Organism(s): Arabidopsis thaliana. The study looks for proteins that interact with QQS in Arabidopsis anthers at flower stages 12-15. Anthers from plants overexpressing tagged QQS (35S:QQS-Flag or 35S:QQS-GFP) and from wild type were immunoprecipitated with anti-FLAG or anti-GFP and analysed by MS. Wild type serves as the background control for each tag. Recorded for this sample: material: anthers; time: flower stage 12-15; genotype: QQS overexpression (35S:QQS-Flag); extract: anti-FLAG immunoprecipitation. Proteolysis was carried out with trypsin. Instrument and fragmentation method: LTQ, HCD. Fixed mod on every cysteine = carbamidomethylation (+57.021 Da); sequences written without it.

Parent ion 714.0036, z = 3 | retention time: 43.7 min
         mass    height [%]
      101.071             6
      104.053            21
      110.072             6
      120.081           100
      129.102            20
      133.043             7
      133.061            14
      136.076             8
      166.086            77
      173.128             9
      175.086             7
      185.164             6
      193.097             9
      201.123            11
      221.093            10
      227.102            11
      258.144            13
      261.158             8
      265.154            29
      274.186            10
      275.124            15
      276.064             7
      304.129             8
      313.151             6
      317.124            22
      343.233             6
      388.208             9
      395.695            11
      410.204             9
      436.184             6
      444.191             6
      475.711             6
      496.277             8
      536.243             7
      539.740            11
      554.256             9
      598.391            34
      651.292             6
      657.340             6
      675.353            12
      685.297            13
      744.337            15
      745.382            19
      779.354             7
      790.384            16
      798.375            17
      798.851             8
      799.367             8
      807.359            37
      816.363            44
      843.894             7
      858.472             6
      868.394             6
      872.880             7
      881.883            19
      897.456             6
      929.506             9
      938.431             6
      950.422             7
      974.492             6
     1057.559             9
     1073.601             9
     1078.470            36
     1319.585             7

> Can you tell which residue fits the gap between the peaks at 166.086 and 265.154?
The residue mass of valine (V) is 99.068, which matches the gap of 99.068.

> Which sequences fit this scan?
HHISTVDCQPSGPASGMLVF
Certainty: high, 99%
Not ruled out: none close

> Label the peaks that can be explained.
101.071: Imm-Q, 104.053: Imm-M, 110.072: Imm-H, 120.081: Imm-F, 133.043: Imm-C(cam), 166.086: y1, 173.128: internal-IS-CO, 201.123: internal-IS, 265.154: y2, 275.124: b2, 276.064: internal-DC, 313.151: internal-QPS, 388.208: b3, 395.695: b7++, 410.204: internal-PSGPA, 444.191: internal-PASGM, 475.711: b8++, 539.740: b9++, 651.292: b12-H2O++, 657.340: b6-H2O, 675.353: b6, 744.337: b14++, 790.384: b7, 807.359: b16-H2O++, 816.363: b16++, 872.880: b17-H2O++, 881.883: b17++, 938.431: b18++, 950.422: b8, 1078.470: b9, 1319.585: b12

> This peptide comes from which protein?
Nuclear transport factor 2B (NTF2B, Q9C7F5), residues 65 to 84; number of other genes with the same peptide: 1.

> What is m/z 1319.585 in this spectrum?
That's b12 at m/z 1319.585, in other words the first 12 residues (HHISTVDCQPSG), charge 1+.

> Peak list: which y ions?
y1 and y2.

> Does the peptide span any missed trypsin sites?
Count: 0.